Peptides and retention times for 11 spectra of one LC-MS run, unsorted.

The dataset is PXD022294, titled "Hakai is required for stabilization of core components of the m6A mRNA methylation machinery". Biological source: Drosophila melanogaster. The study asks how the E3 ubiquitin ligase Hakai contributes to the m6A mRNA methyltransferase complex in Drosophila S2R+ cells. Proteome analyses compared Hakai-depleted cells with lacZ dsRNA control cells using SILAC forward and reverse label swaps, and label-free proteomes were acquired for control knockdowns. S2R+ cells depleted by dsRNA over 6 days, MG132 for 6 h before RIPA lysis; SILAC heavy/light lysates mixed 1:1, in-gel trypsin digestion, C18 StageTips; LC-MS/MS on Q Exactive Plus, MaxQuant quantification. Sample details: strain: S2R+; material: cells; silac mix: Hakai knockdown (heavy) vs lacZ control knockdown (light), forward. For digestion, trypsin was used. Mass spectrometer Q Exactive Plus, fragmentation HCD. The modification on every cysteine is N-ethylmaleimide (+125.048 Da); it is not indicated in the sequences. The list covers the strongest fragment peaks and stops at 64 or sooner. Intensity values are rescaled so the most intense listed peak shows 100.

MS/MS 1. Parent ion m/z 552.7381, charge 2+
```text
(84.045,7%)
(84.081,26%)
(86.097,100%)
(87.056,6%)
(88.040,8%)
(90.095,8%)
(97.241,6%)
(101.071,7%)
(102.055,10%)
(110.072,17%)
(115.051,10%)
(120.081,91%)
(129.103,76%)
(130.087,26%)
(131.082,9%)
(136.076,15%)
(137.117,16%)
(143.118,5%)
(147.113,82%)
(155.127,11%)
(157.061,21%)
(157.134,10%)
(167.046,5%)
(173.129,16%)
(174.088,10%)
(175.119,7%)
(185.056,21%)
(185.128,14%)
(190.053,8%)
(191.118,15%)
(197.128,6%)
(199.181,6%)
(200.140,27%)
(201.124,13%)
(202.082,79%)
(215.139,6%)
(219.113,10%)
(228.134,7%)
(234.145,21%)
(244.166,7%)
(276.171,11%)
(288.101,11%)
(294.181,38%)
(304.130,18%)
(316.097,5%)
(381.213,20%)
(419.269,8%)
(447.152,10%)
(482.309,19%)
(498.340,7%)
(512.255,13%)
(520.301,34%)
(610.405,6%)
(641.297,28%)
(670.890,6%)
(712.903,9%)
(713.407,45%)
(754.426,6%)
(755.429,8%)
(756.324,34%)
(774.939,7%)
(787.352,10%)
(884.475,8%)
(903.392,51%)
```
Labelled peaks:
imm E-H2O 84.045
imm K-NH3 84.081
imm N 87.056
imm D 88.040
imm E 102.055
imm F 120.081
y1-H2O 129.103
y1-NH3 130.087
y1 147.113
a2 174.088
b2-NH3 185.056
b2 202.082
y2 234.145
y3 381.213
b4-NH3 447.152
y4 512.255
y5 641.297
y6 756.324
y7 903.392
ID: SNFDEMFSK (99%)
RT (min): 78.0

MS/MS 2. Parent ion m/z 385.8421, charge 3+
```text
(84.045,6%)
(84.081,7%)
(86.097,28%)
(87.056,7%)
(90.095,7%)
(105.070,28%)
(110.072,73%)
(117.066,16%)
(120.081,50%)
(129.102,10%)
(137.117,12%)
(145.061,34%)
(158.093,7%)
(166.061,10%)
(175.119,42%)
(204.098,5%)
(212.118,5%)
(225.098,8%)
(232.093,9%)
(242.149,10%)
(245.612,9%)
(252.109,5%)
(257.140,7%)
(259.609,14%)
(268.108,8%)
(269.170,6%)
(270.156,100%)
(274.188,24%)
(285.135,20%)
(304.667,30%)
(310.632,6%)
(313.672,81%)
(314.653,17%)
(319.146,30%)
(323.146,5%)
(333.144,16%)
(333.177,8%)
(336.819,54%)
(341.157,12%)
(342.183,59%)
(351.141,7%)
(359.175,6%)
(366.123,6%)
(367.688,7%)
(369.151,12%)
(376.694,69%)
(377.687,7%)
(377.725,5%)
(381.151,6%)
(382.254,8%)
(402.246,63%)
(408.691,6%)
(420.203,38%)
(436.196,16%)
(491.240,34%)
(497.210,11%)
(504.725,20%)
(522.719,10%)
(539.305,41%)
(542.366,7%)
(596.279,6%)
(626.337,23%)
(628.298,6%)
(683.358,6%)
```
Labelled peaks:
imm E-H2O 84.045
imm N 87.056
imm H 110.072
imm F 120.081
y1-NH3 158.093
y1 175.119
a2 257.140
b2 285.135
y6++ 314.653
int HAGG 323.146
b5++ 333.144
y9+++ 336.819
int HNE 381.151
y4 420.203
y8++ 436.196
y5 491.240
y9++ 504.725
y6 628.298
ID: FHNEHAGGMR (99%)
RT (min): 10.7

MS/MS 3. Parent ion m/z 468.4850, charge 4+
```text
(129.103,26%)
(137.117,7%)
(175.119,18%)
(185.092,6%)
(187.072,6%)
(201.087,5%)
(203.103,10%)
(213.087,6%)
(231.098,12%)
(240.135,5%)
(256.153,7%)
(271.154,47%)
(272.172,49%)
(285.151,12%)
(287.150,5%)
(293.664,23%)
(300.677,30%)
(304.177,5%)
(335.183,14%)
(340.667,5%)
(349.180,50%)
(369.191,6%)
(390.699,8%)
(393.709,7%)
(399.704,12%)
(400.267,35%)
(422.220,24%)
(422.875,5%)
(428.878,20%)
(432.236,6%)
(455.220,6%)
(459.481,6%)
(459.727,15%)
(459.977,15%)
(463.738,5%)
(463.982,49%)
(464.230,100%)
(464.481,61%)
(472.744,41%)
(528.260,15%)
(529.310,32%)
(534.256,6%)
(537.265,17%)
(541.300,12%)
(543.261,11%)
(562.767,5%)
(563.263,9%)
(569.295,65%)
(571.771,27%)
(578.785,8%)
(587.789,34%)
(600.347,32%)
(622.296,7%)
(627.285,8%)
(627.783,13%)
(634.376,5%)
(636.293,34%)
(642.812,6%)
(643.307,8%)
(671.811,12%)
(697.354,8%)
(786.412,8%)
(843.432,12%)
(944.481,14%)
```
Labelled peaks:
y1 175.119
int GE 187.072
int EA 201.087
int TE-CO 203.103
int TE-H2O 213.087
int TE 231.098
y4-H2O++ 256.153
y2 272.172
b4++ 285.151
b2-NH3 287.150
y5++ 300.677
b2 304.177
b5-NH3++ 340.667
b5++ 349.180
b6-H2O++ 390.699
y7++ 393.709
b6++ 399.704
y3 400.267
y8++ 422.220
b3 432.236
b7-H2O++ 455.220
y9-H2O++ 463.738
precursor-H2O++++ 463.982
b7++ 464.230
y9++ 472.744
y10-H2O++ 528.260
y4 529.310
b9-H2O++ 534.256
y10++ 537.265
a4 541.300
b9++ 543.261
b10-H2O++ 562.767
b10-NH3++ 563.263
b4 569.295
b10++ 571.771
y11-H2O++ 578.785
y11++ 587.789
y5 600.347
b11-H2O++ 627.285
b11-NH3++ 627.783
b11++ 636.293
y12-H2O++ 642.812
y12-NH3++ 643.307
b12++ 671.811
b5 697.354
y7 786.412
y8 843.432
y9 944.481
ID: FRQHQTETGGEAEKPR (99%)
RT (min): 11.2

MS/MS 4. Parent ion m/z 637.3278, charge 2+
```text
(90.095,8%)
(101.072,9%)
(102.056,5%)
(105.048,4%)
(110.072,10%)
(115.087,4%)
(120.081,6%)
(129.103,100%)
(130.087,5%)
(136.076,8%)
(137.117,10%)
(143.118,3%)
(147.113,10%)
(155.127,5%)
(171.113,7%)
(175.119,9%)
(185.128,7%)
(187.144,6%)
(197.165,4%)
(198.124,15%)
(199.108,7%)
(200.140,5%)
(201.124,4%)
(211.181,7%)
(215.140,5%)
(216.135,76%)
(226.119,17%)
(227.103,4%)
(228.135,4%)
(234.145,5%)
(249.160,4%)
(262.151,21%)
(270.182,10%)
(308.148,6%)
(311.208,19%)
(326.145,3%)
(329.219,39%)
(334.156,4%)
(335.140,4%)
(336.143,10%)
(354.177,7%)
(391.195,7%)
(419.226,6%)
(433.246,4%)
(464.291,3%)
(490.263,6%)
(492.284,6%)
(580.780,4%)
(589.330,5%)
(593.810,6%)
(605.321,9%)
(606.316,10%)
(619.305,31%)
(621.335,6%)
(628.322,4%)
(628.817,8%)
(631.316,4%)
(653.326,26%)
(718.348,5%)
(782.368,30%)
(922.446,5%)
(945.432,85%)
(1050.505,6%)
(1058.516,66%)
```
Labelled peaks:
imm E 102.056
imm Y 136.076
y1 175.119
b2-H2O 198.124
b2-NH3 199.108
b2 216.135
y2 262.151
b3-H2O 311.208
b3 329.219
y3 391.195
a4 464.291
y4 490.263
b4 492.284
y9++ 593.810
precursor-H2O++ 628.322
precursor-NH3++ 628.817
y5 653.326
y6 782.368
y7 945.432
y8 1058.516
ID: SKIYEYVESR (99%)
RT (min): 49.9

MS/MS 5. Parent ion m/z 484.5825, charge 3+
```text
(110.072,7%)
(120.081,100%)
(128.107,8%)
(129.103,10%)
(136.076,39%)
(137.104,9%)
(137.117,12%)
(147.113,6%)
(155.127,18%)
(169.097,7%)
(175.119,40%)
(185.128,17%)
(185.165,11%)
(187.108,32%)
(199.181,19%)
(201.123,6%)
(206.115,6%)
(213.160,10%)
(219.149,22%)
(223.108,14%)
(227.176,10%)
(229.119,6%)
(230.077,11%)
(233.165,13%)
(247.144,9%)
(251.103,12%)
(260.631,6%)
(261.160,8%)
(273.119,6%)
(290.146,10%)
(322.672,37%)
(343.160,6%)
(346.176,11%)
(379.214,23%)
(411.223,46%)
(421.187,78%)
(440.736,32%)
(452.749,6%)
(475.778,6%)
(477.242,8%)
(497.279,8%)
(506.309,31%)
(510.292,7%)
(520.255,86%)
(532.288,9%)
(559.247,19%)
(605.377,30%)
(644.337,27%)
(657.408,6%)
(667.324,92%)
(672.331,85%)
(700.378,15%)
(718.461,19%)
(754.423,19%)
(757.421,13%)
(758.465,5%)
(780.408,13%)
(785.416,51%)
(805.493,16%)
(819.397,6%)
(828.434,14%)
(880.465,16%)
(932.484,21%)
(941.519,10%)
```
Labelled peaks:
imm F 120.081
y1 175.119
int IL-CO 199.181
int FV-CO 219.149
int IL 227.176
int LF-CO 233.165
int FV 247.144
y4++ 260.631
int LF 261.160
y2-NH3 273.119
y2 290.146
y3 421.187
y4 520.255
b5 559.247
a6 644.337
y5 667.324
b6 672.331
a7 757.421
y6 780.408
b7 785.416
b8 932.484
ID: TDREGILFVMDR (99%)
RT (min): 97.3

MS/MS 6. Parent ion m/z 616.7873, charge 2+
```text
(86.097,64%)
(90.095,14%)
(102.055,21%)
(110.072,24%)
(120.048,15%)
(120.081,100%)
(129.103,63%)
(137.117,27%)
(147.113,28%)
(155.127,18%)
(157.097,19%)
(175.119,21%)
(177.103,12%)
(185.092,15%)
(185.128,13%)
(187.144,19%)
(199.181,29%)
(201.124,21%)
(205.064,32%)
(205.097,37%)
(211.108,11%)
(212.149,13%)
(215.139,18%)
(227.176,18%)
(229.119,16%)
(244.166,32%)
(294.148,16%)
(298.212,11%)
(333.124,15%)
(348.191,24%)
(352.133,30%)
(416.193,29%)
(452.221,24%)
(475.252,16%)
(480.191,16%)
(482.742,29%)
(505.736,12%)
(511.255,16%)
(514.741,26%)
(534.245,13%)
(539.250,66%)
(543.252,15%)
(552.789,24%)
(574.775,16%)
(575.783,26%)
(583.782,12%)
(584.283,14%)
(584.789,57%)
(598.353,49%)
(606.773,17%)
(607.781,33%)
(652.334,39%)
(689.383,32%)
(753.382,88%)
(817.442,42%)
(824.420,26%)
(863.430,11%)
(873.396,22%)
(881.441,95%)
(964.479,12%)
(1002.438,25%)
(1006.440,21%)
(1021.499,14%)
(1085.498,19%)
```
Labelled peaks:
imm L/I 86.097
imm F 120.081
y1-H2O 129.103
y1 147.113
a2 177.103
int TL-CO 187.144
int LS 201.124
int GM[+15.9949] 205.064
b2 205.097
int TL 215.139
y2 294.148
int GM[+15.9949]GA 333.124
b3 352.133
b5-CH4SO 416.193
y4 452.221
y5-CH4SO 475.252
b5 480.191
y10-CH4SO++ 482.742
y10-H2O++ 505.736
y11-CH4SO++ 511.255
y10++ 514.741
y11-H2O++ 534.245
y5 539.250
y11++ 543.252
precursor-CH4SO++ 584.789
precursor-H2O++ 607.781
y6 652.334
y7-CH4SO 689.383
y7 753.382
y9-CH4SO 817.442
y8 824.420
y9-H2O 863.430
y9 881.441
y10-CH4SO 964.479
y11-CH4SO 1021.499
y11 1085.498
ID: FGM[+15.9949]GATLSGTM[+15.9949]K (99%)
RT (min): 38.9

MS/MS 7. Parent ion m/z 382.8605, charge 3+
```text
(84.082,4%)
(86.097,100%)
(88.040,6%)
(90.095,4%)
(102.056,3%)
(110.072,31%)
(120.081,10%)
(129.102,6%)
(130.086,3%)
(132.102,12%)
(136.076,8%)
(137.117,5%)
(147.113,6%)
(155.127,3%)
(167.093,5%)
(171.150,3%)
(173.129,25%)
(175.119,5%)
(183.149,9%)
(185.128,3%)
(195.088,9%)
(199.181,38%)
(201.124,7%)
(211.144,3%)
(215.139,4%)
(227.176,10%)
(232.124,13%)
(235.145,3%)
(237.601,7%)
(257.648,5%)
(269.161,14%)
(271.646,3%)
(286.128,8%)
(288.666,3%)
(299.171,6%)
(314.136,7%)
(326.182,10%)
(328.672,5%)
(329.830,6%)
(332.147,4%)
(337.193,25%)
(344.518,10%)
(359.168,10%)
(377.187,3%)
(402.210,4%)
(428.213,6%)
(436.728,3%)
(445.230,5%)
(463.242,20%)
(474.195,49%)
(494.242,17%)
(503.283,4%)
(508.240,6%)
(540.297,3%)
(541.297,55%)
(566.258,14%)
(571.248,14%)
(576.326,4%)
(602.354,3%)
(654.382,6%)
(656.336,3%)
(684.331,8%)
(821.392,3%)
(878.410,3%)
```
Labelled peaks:
imm L/I 86.097
a1 88.040
imm H 110.072
y1 132.102
int HG-CO 167.093
int PL-CO 183.149
int HG 195.088
int PL 211.144
y4++ 232.124
b4++ 237.601
y2 269.161
b5++ 286.128
y5++ 288.666
y3 326.182
int HGH 332.147
y6++ 337.193
y9+++ 344.518
b3 359.168
precursor-NH3+++ 377.187
y4-H2O 445.230
y4 463.242
b4 474.195
b9++ 508.240
b5 571.248
y5 576.326
a6 656.336
b6 684.331
b7 821.392
b8 878.410
ID: DSRDPLHGHL (99%)
RT (min): 38.8

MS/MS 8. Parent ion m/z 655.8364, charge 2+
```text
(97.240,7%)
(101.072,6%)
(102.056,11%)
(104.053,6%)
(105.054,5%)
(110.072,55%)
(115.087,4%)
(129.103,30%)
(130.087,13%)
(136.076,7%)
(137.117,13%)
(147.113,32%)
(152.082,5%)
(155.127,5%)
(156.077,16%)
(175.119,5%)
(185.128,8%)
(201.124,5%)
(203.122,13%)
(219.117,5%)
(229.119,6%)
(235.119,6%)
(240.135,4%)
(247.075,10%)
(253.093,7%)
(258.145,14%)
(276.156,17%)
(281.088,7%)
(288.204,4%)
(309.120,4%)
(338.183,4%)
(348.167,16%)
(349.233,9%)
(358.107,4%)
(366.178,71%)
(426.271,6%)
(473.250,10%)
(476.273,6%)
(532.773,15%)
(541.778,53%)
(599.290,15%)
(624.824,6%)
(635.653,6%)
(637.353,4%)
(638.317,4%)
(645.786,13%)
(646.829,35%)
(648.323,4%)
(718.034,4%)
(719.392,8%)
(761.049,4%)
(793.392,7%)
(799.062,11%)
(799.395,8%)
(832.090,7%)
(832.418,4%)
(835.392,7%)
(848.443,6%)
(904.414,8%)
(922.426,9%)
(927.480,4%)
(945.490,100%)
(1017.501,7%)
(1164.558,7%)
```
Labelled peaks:
imm E 102.056
imm H 110.072
y1-H2O 129.103
y1-NH3 130.087
y1 147.113
a2 201.124
b2 229.119
int HP 235.119
int DH 253.093
y2-H2O 258.145
y2 276.156
a3 338.183
b3-H2O 348.167
b3 366.178
y9++ 473.250
y4 476.273
y10-H2O++ 532.773
y10++ 541.778
y11++ 599.290
precursor-H2O++ 646.829
y7 719.392
b8 835.392
y8 848.443
b9-H2O 904.414
b9 922.426
y9-H2O 927.480
y9 945.490
b10-H2O 1017.501
b11 1164.558
ID: IDHPETAASIEK (99%)
RT (min): 32.8

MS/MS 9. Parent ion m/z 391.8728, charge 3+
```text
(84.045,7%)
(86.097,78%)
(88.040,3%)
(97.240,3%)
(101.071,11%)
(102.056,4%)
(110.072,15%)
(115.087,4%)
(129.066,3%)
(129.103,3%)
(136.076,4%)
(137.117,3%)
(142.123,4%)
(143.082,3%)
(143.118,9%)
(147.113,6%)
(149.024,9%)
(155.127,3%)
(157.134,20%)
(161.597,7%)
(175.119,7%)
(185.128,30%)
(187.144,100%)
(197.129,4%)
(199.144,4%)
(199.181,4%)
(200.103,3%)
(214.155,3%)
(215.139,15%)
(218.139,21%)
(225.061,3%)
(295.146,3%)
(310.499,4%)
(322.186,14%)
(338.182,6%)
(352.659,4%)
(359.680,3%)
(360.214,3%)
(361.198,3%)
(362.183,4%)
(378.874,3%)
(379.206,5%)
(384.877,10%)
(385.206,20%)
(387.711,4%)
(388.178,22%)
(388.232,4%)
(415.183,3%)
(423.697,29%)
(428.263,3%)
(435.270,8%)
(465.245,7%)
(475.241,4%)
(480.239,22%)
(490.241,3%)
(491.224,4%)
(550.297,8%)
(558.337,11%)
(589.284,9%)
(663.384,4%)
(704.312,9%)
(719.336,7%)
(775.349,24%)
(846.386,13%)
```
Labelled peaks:
imm L/I 86.097
imm D 88.040
imm H 110.072
int AA-CO 115.087
imm Y 136.076
int AA 143.082
int LA-CO 157.134
y1 175.119
int LA 185.128
a2 187.144
b2-H2O 197.129
b2 215.139
y4++ 295.146
y2 338.182
y5++ 352.659
y6++ 388.178
y7-NH3++ 415.183
y7++ 423.697
y3 475.241
y8++ 480.239
y4 589.284
y5 704.312
y6 775.349
y7 846.386
ID: TILAADNHYR (99%)
RT (min): 36.7

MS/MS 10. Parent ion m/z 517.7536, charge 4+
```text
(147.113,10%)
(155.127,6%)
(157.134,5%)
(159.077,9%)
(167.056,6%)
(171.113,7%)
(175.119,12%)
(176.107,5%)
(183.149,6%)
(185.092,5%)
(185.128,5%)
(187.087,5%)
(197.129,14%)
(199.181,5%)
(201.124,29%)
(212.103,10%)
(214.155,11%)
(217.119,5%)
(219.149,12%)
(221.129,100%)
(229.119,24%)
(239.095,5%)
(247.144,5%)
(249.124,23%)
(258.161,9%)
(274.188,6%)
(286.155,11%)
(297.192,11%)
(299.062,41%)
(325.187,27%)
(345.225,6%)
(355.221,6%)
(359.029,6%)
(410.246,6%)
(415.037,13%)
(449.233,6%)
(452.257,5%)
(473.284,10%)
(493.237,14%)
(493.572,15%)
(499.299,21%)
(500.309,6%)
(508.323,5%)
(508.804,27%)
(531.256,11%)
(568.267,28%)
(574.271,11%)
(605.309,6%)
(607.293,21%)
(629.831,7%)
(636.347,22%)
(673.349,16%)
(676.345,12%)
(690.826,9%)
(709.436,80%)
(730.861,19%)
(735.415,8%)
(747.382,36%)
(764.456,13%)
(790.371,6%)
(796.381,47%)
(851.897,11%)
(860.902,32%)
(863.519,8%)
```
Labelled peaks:
y1 175.119
a2 221.129
b2 249.124
y2 274.188
y3 345.225
y11+++ 449.233
y4 473.284
y13+++ 531.256
y14+++ 574.271
y15+++ 607.293
y10++ 629.831
y5 636.347
y11++ 673.349
y12++ 730.861
y6 735.415
y13++ 796.381
y14-H2O++ 851.897
y14++ 860.902
ID: TFVEMDSHEEKVYQAVR (99%)
RT (min): 72.0

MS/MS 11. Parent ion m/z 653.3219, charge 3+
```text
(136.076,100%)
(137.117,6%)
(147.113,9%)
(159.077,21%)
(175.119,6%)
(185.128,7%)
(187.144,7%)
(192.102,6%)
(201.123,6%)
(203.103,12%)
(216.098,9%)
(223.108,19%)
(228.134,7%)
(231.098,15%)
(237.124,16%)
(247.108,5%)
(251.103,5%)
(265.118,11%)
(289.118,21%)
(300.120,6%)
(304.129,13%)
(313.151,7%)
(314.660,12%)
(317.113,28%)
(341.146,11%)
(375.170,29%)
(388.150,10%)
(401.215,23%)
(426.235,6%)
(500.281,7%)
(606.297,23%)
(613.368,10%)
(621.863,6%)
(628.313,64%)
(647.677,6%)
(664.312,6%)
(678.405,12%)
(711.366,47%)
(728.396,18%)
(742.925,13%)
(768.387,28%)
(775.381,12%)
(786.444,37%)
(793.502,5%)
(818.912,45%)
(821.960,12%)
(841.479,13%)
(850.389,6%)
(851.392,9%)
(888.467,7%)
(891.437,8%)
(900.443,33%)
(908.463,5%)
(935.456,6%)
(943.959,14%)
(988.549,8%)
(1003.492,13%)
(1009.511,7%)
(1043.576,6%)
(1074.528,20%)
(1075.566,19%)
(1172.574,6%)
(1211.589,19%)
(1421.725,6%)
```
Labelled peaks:
imm Y 136.076
y1 147.113
b2 159.077
int TN 216.098
int SY-CO 223.108
int YT-CO 237.124
int YT-H2O 247.108
int SY 251.103
int YT 265.118
b3-H2O 304.129
int TNP 313.151
y5++ 314.660
y2 375.170
int TNPL 426.235
y10++ 606.297
y5 628.313
y12++ 711.366
y13++ 768.387
y6 775.381
y14++ 818.912
y7 888.467
y15-H2O++ 891.437
y15++ 900.443
y16++ 943.959
y8 1003.492
y9 1074.528
y10 1211.589
y12 1421.725
ID: ASYTNPLHADLFPGVCK (99%)
RT (min): 120.8